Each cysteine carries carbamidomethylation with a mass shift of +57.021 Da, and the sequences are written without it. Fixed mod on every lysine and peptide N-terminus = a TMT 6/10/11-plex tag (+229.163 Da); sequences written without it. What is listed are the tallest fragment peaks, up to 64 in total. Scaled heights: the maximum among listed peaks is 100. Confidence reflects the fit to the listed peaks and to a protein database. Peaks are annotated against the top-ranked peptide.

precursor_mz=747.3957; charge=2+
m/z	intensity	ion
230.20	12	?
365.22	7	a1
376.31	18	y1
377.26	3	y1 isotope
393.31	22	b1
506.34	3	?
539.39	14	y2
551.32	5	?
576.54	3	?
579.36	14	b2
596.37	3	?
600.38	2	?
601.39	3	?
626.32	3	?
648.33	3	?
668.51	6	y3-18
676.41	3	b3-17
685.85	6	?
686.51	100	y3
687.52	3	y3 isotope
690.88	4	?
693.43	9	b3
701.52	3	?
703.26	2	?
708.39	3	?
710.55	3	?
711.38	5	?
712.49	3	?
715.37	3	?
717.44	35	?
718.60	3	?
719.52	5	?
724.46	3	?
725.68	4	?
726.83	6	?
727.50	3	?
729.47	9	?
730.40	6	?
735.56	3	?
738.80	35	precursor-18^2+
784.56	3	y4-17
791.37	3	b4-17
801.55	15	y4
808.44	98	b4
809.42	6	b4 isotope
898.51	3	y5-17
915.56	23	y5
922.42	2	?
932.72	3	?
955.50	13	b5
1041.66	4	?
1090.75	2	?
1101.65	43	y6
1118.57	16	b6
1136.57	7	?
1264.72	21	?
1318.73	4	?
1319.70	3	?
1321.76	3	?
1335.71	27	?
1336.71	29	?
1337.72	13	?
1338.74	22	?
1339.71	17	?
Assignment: YWNDFYK
Est. probability: 99%
Modified residues: only the fixed ones | Mass error: +0.8 ppm | Matched intensity: 60% | Backbone bonds with an ion: 6 of 6 | Order not fixed by the main ion series: none

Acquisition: This sample is of Homo sapiens origin. The peptides result from digestion with trypsin. Spectra from Orbitrap Fusion Lumos, fragmentation method CID. Low-resolution MS/MS; allow 0.5 m/z on fragment masses.